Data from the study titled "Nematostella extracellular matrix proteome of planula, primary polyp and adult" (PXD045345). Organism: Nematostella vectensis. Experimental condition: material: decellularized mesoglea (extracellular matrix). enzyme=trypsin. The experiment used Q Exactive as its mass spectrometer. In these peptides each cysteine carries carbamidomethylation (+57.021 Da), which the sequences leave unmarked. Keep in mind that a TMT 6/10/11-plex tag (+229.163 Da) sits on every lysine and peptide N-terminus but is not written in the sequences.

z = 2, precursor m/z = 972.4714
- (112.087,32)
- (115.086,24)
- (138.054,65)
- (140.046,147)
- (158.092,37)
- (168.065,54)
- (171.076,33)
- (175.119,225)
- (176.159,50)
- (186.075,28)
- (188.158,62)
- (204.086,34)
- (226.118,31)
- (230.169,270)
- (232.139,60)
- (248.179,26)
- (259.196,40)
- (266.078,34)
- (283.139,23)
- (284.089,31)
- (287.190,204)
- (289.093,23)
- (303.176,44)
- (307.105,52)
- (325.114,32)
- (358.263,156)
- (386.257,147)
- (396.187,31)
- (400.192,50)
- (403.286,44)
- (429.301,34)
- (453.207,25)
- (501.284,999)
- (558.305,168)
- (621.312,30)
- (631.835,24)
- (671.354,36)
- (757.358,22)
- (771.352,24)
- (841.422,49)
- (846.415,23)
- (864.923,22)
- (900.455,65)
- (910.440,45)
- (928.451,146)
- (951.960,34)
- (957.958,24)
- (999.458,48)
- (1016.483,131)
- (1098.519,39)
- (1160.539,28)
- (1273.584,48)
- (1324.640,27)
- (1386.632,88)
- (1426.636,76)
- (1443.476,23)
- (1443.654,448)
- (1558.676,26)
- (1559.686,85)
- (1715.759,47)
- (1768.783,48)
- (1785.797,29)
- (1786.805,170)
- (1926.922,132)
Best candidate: GVDGP(ox)P(ox)GSP(ox)GPQGFNGAR
ID confidence: likely
Neutral mass: 1942.928 Da
Assignments: b3 (501.284); y15 (1443.654); whole tag (230.169); y1 (175.119); b1 (287.190); b4 (558.305); a2 (358.263); b2 (386.257); b8 (928.451); y10 (1016.483); y14 (1386.632); y15-NH3 (1426.636); a8 (900.455); y4-NH3 (400.192); b7 (841.422); y10-NH3 (999.458); y13 (1273.584); b8-H2O (910.440); y3 (303.176); a1 (259.196); b10 (1098.519); y1-NH3 (158.092); b5 (671.354); internal GP(ox) (171.076); immonium R-NH3 (112.087); internal P(ox)GPQ (396.187); internal PQ (226.118); y6 (621.312); y12 (1160.539); y16 (1558.676); internal P(ox)GPQG (453.207); internal GPQ (283.139); y8 (846.415)